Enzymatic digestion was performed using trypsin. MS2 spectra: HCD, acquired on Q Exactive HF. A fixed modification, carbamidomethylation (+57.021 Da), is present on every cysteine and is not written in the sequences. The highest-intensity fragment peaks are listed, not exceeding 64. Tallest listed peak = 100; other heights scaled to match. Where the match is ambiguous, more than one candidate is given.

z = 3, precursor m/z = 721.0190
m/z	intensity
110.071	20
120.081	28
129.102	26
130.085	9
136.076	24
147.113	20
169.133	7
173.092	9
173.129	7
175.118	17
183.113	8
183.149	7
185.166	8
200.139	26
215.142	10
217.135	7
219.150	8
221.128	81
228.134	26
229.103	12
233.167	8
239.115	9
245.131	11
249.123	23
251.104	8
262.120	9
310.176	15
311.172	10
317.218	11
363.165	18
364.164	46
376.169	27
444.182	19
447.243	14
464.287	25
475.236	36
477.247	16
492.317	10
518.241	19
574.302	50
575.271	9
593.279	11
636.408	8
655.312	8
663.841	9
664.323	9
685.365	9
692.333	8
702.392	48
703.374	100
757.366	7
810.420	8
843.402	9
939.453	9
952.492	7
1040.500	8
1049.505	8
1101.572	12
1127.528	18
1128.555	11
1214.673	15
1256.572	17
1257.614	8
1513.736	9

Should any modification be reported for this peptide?
Nope.

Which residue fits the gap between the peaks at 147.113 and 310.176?
Gap: 163.063 | Match: tyrosine (Y) | Residue mass: 163.063

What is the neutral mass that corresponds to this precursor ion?
First m/z − 1.00728, then × 3: 2160.035 Da.

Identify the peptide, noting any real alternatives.
TFNLTAGSLESTEHTYVYK (99%)

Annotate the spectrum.
147.113 is y1, 310.176 is y2, 810.420 is y6, 939.453 is y7, 1040.500 is y8, 1127.528 is y9, 1256.572 is y10, 1513.736 is y13, 757.366 is y13(2+), 843.402 is y15(2+), 249.123 is b2, 363.165 is b3, 129.102 is y1-H2O, 130.085 is y1-NH3, 221.128 is a2, 110.071 is imm(H), 120.081 is imm(F), 136.076 is imm(Y)

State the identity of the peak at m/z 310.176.
What appears at m/z 310.176 is y2, namely the last 2 residues (YK), charge 1+.

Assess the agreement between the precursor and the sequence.
The calculated m/z is 721.0198, so the error is -1.1 ppm.

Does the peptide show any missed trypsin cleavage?
Missed sites: 0.